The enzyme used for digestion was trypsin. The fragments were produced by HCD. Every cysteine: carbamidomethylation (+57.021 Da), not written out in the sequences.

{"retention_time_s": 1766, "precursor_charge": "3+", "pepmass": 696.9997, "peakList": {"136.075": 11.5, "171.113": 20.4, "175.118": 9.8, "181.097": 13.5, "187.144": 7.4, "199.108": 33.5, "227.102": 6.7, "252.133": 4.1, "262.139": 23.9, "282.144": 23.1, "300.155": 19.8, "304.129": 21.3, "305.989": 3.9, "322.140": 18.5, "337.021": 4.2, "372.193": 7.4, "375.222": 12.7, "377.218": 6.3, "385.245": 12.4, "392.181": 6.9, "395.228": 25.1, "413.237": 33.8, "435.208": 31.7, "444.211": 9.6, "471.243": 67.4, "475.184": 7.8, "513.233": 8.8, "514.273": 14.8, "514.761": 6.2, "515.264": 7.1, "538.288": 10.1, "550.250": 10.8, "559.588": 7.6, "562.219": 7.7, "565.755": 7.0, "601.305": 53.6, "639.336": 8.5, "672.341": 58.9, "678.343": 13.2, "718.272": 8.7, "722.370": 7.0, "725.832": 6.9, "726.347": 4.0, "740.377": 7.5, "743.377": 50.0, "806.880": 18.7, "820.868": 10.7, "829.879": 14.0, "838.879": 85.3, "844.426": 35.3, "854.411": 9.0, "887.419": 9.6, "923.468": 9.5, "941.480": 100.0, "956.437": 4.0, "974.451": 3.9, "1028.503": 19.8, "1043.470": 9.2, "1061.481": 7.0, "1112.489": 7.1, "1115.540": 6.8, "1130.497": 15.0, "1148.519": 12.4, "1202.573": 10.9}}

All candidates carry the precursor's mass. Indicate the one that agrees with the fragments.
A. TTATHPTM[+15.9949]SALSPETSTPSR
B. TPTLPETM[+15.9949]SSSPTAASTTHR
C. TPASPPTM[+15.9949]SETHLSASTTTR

Candidate B, TPTLPETM[+15.9949]SSSPTAASTTHR. Matched fragment ions of the b and y series: 1 for A, 24 for B and 3 for C.

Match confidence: 85%
Next best: PTTLPETM[+15.9949]SSSPTAASTTHR [10%]
Identified fragments under the best match: y_1 175.118; y_4 514.273; y_5 601.305; y_6 672.341; y_7 743.377; y_7++ 372.193; y_8 844.426; y_9 941.480; y_9++ 471.243; y_10 1028.503; y_10++ 514.761; y_11 1115.540; y_12 1202.573; y_14++ 725.832; y_16++ 838.879; b_2 199.108; b_3 300.155; b_4 413.237; b_6 639.336; b_7 740.377; b_8 887.419; b_9 974.451; b_10 1061.481; b_11 1148.519; y_7-NH3 726.347; y_9-H2O 923.468; y_16-CH4SO++ 806.880; y_16-H2O++ 829.879; b_2-H2O 181.097; b_3-H2O 282.144; b_4-H2O 395.228; b_7-H2O 722.370; b_9-H2O 956.437; b_10-H2O 1043.470; b_11-H2O 1130.497; a_2 171.113; a_4 385.245; internal PE 227.102; internal PETM[+15.9949] 475.184; internal PTLPE 538.288; internal PETM[+15.9949]S 562.219; y_10++ isotope 515.264